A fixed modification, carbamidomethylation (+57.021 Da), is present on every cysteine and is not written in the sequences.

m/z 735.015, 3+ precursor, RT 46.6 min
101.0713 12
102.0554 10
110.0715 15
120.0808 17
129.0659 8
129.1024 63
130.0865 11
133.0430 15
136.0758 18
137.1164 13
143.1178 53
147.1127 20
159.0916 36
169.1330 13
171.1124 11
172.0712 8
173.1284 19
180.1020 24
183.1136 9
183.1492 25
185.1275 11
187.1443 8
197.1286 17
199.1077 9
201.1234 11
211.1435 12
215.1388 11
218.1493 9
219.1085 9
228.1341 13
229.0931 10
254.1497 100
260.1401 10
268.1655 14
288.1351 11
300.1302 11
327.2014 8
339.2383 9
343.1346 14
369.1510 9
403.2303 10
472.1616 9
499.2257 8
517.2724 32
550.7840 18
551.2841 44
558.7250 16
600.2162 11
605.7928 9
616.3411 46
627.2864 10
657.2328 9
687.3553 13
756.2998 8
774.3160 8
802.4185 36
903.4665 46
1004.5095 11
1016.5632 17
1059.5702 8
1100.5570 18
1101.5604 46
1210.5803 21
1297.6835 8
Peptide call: SGGCGAGAGVGGGNGALTWVNNAAK
ID confidence: fairly high
Modified residues: only the fixed ones | Calculated mass: 2202.0236 Da | Matched intensity: 36% | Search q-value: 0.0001 | Protein match: Isoform Beta-1 of DNA topoisomerase 2-beta (TOP2B, Q02880-2) | Species: Homo sapiens | Measured neutral mass: 2202.023 Da | Order not fixed by the main ion series: S1-V10, G11-L17, N22-A23
Annotated peaks: 129.1024 y1-H2O, 130.0865 y1-NH3, 133.0430 Imm-C(cam), 147.1127 y1, 159.0916 Imm-W, 172.0712 internal-GGG, 201.1234 y2-NH3, 218.1493 y2, 228.1341 internal-AGV, 229.0931 internal-GGN, 300.1302 internal-NNA, 403.2303 y4, 472.1616 b6-H2O, 517.2724 y5, 600.2162 b8-H2O, 616.3411 y6, 657.2328 b9-H2O, 756.2998 b10-H2O, 774.3160 b10, 802.4185 y7, 903.4665 y8

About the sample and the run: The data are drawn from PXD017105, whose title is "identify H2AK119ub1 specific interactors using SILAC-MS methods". The sample material stems from Homo sapiens. Experimental condition: strain: HEK293T; material: nuclear extract pull-down; extract: mononucleosome pull-down, in-gel digest; bait: H2AK119ub1 mononucleosome and unmodified H2A mononucleosome mixed. Protease for the digest: trypsin. Precursors were fragmented using HCD; instrument: Q Exactive.